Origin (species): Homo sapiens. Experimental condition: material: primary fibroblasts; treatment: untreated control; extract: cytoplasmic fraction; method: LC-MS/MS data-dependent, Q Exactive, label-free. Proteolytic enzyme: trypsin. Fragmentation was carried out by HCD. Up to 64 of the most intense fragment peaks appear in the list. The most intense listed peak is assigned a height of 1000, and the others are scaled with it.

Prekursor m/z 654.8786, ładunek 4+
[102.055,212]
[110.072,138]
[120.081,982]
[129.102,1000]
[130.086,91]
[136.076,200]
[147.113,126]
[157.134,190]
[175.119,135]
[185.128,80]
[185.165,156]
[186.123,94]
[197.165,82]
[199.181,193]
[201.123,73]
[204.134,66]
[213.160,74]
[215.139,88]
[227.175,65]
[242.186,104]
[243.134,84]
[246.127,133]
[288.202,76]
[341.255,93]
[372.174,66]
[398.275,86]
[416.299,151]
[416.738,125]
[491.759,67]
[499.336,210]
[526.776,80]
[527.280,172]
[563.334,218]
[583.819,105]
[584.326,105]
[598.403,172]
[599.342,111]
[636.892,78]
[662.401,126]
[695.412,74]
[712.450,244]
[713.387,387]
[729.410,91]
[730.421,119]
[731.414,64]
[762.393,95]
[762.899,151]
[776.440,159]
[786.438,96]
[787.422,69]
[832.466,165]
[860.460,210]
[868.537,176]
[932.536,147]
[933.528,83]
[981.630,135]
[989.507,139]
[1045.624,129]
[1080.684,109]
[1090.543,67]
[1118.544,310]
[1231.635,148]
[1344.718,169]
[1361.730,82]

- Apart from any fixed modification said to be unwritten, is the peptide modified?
  Yes. Modification entry: oxidation on M19.

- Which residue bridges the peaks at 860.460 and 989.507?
  Here the gap is 129.047, a match for glutamate (E) with its residue mass of 129.043.

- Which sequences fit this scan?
  IIRSENFEELLKVLGVNVM[Oxidation]LRK
Assignment confidence: 99%

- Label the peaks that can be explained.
  102.055  imm(E)
120.081  imm(F)
129.102  y1-H2O
130.086  y1-NH3
147.113  y1
185.165  int VL-CO
199.181  a2
213.160  int VL
215.139  int EL-CO
227.175  b2
242.186  int LK
243.134  int EL
341.255  int LKV
372.174  int EEL
398.275  int KVLG
416.299  y3
499.336  y4-CH4SO
563.334  y4
598.403  y5-CH4SO
599.342  b5
636.892  y11(2+)
662.401  y5
712.450  y6-CH4SO
713.387  b6
776.440  y6
786.438  b13(2+)
832.466  a7
860.460  b7
868.537  y8-CH4SO
932.536  y8
989.507  b8
1045.624  y9
1080.684  y10-CH4SO
1118.544  b9
1231.635  b10
1344.718  b11

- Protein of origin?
  Cellular retinoic acid-binding protein 2 (CRABP2, P29373), residues 10 to 31.